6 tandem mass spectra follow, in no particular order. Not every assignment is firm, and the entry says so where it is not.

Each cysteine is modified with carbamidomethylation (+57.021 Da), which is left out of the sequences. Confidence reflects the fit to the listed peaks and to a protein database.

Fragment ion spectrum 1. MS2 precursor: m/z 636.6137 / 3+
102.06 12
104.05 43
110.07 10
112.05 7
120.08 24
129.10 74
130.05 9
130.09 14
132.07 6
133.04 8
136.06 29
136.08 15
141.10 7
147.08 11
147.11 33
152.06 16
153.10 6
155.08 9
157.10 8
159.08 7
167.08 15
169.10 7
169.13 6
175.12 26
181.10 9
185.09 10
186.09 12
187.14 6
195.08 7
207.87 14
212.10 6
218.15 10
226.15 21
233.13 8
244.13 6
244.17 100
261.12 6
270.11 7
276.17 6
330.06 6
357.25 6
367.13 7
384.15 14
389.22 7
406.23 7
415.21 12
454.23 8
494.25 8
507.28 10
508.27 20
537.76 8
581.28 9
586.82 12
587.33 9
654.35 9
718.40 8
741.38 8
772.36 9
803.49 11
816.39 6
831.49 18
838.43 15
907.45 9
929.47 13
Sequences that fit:
1) MPGDNPYKS[+79.9663]PSFTSTAK, confident
Modified residues: phosphorylation on S9 | Precursor mass error: +1.1 ppm | Intensity explained: 35%
Labelled peaks:
104.05	immonium M
120.08	immonium F
129.10	y(1)-H2O
130.09	y(1)-NH3
136.08	immonium Y
147.11	y(1)
218.15	y(2)
270.11	int. PGD
384.15	int. PGDN
389.22	int. PYK
406.23	y(4)
454.23	y(9)-H3PO4++
507.28	y(5)
654.35	y(6)
741.38	y(7)
838.43	y(8)
907.45	y(9)-H3PO4

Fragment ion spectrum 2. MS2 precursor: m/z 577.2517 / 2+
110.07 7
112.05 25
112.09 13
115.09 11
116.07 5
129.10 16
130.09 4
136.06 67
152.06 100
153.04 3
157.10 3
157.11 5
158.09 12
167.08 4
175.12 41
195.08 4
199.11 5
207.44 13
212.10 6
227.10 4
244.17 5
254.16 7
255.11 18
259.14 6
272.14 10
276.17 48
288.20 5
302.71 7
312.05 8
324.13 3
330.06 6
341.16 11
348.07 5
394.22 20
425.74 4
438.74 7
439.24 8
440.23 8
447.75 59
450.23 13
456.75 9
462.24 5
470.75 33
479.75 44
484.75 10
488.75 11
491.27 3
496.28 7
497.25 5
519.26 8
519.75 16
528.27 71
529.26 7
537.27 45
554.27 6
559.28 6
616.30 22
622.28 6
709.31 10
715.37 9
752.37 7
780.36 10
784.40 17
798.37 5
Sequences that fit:
1) DRS[+79.9663]VGGPETR, confident
Modified residues: phosphorylation on S3 | Precursor mass error: -3.1 ppm | Intensity explained: 37%
Labelled peaks:
112.09	immonium R-NH3
157.11	y(1)-H2O
158.09	y(1)-NH3
175.12	y(1)
212.10	int. GGP
255.11	b(2)-NH3
259.14	y(2)-NH3
272.14	b(2)
276.17	y(2)
341.16	b(3)-H3PO4
440.23	b(4)-H3PO4
470.75	y(9)-H3PO4++
497.25	b(5)-H3PO4
528.27	precursor-H3PO4++
554.27	b(6)-H3PO4
559.28	y(5)
616.30	y(6)
715.37	y(7)
780.36	b(8)-H3PO4
784.40	y(8)-H3PO4

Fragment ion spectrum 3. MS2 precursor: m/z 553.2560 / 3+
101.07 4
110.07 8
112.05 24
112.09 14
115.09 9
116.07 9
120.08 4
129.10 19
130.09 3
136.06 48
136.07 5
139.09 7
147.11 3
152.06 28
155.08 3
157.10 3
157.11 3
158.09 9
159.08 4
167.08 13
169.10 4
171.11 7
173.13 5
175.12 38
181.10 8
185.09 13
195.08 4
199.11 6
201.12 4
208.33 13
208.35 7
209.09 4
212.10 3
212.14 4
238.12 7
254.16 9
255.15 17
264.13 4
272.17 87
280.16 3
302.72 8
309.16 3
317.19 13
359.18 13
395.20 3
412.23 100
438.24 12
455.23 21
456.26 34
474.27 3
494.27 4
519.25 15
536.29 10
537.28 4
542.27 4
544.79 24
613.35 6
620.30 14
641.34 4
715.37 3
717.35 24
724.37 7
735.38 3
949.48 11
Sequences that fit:
1) SAS[+79.9663]RASVTTPTSDAAR, tentative
2) SASRAS[+79.9663]VTTPTSDAAR, doubtful
3) S[+79.9663]ASRASVTTPTSDAAR, doubtful
4) SASRASVT[+79.9663]TPTSDAAR, doubtful
Too few site-determining ions to place the modification firmly.
Labelled peaks (best match):
112.09	immonium R-NH3
157.11	y(1)-H2O
158.09	y(1)-NH3
159.08	b(2)
175.12	y(1)
317.19	y(3)
359.18	y(7)++
455.23	b(5)-H3PO4
519.25	y(5)
542.27	b(6)-H3PO4
620.30	y(6)
641.34	b(7)-H3PO4
717.35	y(7)

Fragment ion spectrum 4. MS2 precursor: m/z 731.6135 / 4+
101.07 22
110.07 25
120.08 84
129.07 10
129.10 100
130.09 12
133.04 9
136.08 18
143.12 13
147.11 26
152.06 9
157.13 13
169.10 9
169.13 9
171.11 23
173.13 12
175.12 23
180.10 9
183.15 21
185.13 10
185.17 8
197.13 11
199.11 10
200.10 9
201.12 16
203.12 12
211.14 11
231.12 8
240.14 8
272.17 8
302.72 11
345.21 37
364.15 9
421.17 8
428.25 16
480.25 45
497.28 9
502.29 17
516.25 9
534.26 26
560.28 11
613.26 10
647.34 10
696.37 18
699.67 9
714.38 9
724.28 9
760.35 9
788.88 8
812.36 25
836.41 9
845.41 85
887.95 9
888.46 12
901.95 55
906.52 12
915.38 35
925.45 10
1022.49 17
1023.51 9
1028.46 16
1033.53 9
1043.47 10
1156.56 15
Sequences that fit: unidentified

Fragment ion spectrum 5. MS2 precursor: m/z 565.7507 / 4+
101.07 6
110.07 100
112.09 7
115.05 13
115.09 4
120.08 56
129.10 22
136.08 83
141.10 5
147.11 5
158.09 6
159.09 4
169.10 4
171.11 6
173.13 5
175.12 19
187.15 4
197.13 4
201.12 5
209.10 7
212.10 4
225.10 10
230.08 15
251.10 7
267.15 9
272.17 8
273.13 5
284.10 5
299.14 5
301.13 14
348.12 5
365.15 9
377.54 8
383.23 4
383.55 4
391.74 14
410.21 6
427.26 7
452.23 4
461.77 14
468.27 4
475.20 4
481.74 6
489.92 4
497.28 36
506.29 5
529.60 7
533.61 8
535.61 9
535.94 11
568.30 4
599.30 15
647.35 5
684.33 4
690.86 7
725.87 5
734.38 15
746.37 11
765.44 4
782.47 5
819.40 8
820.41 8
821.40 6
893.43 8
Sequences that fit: no reliable match

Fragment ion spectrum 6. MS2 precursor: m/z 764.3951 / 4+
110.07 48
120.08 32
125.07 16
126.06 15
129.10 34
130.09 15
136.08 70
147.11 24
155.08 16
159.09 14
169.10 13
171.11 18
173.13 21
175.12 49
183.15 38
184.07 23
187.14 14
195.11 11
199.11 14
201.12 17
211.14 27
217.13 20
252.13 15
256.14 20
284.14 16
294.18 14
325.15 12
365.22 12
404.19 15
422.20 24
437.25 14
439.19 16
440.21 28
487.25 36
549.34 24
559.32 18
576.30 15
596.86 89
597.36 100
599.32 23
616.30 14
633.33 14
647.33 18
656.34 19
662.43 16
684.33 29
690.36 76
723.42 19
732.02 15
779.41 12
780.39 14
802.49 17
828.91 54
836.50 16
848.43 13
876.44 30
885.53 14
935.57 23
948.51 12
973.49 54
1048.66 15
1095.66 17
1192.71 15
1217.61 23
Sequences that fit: none found

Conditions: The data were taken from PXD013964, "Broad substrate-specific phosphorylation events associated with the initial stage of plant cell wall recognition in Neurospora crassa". The sample was obtained from Neurospora crassa. Analysis was carried out on Q Exactive.